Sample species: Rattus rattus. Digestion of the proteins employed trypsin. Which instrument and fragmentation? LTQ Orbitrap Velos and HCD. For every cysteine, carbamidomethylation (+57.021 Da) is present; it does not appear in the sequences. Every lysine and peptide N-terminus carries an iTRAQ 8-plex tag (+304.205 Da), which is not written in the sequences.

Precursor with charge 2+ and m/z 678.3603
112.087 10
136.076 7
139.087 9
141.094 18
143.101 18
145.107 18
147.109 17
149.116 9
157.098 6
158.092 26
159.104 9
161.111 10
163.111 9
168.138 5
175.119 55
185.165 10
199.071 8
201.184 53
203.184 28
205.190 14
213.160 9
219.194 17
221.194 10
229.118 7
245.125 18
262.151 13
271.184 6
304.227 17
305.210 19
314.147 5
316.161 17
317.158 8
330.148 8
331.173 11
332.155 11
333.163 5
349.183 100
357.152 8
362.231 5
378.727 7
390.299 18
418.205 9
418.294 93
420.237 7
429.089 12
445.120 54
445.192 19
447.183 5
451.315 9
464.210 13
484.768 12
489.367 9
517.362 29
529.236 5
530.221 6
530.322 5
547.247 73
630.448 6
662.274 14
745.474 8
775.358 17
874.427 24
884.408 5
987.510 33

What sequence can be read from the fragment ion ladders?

Precursor m/z 678.3603, charge 2+, neutral mass 1354.706 Da.

The y series is read from the C-terminus and starts from water plus a proton (19.018):
y1 175.119: +156.101 = R
y2 262.151: +87.032 = S
y3 349.183: +87.032 = S
y4 464.210: +115.027 = D
Going from the last y ion to the whole peptide (MH+): 891.50 = an unread stretch

Series: b; read from: N-terminus; start: a proton (1.007):
b1 418.294: +417.287 = L/I with the terminal +304.21
b2 517.362: +99.068 = V
b3 630.448: +113.086 = L/I
b4 745.474: +115.026 = D

Between the cleavages of b 745.474 and y 464.210, by the precursor mass: 147.04 = M(+15.99)

The matching peptide is LVLDM(ox)DSSR; 1354.707 Da is its calculated mass. Note that the steps do not separate L from I.

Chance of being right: 99%
Annotated peaks: 112.087: Imm-R-NH3; 158.092: y1-NH3; 175.119: y1; 245.125: y2-NH3; 262.151: y2; 305.210: intact tag; 331.173: y3-H2O; 332.155: y3-NH3; 333.163: y3-NH3 M+1; 349.183: y3; 390.299: a1; 418.294: b1; 447.183: y4-NH3; 464.210: y4; 489.367: a2; 517.362: b2; 547.247: y5-CH4SO; 630.448: b3; 662.274: y6-CH4SO; 745.474: b4; 775.358: y7-CH4SO; 874.427: y8-CH4SO